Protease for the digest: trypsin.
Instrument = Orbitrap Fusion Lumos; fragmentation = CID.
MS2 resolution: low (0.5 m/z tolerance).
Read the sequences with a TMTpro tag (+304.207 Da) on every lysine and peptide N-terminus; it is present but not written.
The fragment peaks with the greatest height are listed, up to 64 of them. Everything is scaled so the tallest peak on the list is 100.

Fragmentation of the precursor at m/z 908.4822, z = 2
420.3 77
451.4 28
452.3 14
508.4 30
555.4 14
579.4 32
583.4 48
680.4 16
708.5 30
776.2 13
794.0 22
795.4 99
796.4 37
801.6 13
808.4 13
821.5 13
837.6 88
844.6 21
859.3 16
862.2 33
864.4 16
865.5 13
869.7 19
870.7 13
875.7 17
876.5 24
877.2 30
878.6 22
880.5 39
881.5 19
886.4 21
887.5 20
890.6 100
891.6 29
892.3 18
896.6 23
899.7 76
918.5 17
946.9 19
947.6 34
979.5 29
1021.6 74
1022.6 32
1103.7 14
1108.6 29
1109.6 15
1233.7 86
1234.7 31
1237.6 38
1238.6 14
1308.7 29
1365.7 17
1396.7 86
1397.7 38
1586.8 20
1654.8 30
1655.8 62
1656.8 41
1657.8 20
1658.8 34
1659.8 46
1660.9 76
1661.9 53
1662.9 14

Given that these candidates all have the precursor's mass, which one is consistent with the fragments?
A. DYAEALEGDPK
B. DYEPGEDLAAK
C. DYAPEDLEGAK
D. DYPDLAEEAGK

D = DYPDLAEEAGK.

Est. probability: 99%
Fragment matches: 451.4 y1; 508.4 y2; 579.4 y3; 708.5 y4; 837.6 y5; 1021.6 y7; 1233.7 y9; 1396.7 y10; 420.3 b1; 583.4 b2; 680.4 b3; 795.4 b4; 979.5 b6; 1108.6 b7; 1237.6 b8; 1308.7 b9; 1365.7 b10; 555.4 a2; 899.7 precursor-18(2+); 796.4 b4 iso1; 1022.6 y7 iso1; 1109.6 b7 iso1; 1234.7 y9 iso1; 1238.6 b8 iso1; 1397.7 y10 iso1